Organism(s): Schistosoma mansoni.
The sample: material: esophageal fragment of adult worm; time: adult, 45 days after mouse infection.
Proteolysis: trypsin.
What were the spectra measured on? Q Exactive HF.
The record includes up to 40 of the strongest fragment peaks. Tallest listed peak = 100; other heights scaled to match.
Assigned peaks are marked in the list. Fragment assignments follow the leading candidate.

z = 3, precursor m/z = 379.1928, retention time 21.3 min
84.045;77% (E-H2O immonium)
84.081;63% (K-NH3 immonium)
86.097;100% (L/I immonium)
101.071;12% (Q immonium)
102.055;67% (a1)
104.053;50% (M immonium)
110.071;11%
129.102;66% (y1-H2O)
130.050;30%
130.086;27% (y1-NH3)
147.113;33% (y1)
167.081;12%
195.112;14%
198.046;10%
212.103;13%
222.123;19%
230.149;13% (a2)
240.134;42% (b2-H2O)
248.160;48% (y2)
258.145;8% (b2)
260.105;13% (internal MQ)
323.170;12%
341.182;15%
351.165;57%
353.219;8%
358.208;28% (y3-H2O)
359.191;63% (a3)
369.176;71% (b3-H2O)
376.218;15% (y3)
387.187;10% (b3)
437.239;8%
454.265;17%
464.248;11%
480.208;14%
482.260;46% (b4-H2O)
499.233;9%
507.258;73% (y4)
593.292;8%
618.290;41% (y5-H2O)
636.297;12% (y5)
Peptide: EKELEMQTK
Confidence in the match: 0.99
Next best: n/a
Modifications: none; Formula: C47H82N12O18S; Monoisotopic mass: 1134.5591 Da; Precursor error: -2.2 ppm; Intensity explained: 79%; Cleavages seen: 7 of 8; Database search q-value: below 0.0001; Order not fixed by the main ion series: E1-K2